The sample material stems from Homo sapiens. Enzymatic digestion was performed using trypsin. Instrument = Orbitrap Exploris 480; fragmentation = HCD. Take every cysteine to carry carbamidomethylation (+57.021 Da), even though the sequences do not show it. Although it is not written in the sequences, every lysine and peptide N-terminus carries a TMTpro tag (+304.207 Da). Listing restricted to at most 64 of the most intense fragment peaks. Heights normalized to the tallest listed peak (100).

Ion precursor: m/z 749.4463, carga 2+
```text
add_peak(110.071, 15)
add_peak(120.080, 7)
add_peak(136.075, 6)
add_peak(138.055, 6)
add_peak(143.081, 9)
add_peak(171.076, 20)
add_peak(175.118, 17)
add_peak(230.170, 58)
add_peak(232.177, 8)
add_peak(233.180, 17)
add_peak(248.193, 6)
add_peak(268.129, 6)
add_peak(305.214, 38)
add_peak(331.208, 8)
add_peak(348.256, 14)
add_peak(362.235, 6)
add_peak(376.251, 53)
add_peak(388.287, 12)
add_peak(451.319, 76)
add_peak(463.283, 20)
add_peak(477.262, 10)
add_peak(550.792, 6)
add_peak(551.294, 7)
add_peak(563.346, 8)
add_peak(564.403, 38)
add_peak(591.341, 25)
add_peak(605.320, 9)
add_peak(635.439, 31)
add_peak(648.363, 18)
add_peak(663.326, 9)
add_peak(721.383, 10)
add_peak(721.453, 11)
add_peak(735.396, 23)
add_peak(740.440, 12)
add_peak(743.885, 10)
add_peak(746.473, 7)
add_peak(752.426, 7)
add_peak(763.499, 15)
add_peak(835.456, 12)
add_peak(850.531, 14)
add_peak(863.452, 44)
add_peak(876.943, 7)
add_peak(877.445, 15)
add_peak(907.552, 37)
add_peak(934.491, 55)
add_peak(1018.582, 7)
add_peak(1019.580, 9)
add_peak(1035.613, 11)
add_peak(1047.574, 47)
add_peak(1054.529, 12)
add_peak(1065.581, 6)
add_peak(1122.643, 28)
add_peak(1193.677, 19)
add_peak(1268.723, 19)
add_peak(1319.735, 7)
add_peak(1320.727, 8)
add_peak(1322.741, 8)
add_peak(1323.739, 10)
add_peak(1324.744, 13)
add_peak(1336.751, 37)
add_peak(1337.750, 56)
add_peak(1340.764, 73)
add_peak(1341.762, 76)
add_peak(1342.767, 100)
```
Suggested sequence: ASQGSQALK (almost certain)
Error: -1.8 ppm
Protein: Uncharacterized protein C1orf198 (C1orf198, Q9H425)
Organism: Homo sapiens
Measured neutral mass: 1496.878 Da
Residues whose order the peaks leave open: none
Interpreted peaks: 305.214 is tag ion | 348.256 is a1 | 376.251 is b1 | 451.319 is y1 | 463.283 is b2 | 563.346 is a3 | 564.403 is y2 | 591.341 is b3 | 635.439 is y3 | 648.363 is b4 | 735.396 is b5 | 740.440 is p-H2O++ | 746.473 is y4-NH3 | 763.499 is y4 | 835.456 is a6 | 850.531 is y5 | 863.452 is b6 | 907.552 is y6 | 934.491 is b7 | 1018.582 is y7-NH3 | 1019.580 is a8 | 1035.613 is y7 | 1047.574 is b8 | 1122.643 is y8